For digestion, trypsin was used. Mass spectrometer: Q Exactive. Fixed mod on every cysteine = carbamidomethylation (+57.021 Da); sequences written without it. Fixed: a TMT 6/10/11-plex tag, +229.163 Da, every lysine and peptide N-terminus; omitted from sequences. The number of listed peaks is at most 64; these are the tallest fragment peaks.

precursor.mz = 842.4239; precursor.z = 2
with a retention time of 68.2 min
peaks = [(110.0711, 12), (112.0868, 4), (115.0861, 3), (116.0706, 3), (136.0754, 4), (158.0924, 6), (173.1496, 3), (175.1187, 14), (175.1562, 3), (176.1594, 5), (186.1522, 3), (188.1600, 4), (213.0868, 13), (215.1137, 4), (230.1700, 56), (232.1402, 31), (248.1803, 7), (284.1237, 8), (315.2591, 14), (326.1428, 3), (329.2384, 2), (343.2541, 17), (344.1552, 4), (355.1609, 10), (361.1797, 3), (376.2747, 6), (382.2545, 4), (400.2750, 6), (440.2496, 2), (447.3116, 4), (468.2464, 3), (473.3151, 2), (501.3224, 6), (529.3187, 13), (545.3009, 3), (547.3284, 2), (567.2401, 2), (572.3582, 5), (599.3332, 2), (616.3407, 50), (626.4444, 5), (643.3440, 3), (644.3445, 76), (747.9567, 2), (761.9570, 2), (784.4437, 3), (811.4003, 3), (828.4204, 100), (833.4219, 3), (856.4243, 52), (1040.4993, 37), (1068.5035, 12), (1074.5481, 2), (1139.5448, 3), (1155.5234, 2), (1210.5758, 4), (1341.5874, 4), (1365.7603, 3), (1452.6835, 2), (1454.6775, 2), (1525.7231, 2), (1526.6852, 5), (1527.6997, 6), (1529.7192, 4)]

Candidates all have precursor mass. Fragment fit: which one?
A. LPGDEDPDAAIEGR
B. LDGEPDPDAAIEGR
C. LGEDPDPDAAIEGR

C. Matched b and y ions by option: 13 for A, 15 for B and 17 for C.

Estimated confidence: 0.99
Assigned peaks: 112.09 -> R-NH3 immonium; 158.09 -> y1-NH3; 175.12 -> y1; 213.09 -> int. DP; 215.11 -> y2-NH3; 230.17 -> whole tag; 232.14 -> y2; 284.12 -> int. PDA; 315.26 -> a1; 343.25 -> b1; 344.16 -> y3-NH3; 355.16 -> int. PDAA; 361.18 -> y3; 400.28 -> b2; 468.25 -> int. PDAAI; 501.32 -> a3; 529.32 -> b3; 545.30 -> y5; 567.24 -> int. PDPDAA; 616.34 -> y6; 644.34 -> b4; 811.40 -> y8-NH3; 828.42 -> y8; 833.42 -> precursor-H2O²⁺; 856.42 -> b6; 1040.50 -> y10; 1068.50 -> b8; 1139.54 -> b9; 1155.52 -> y11; 1210.58 -> b10; 1341.59 -> y13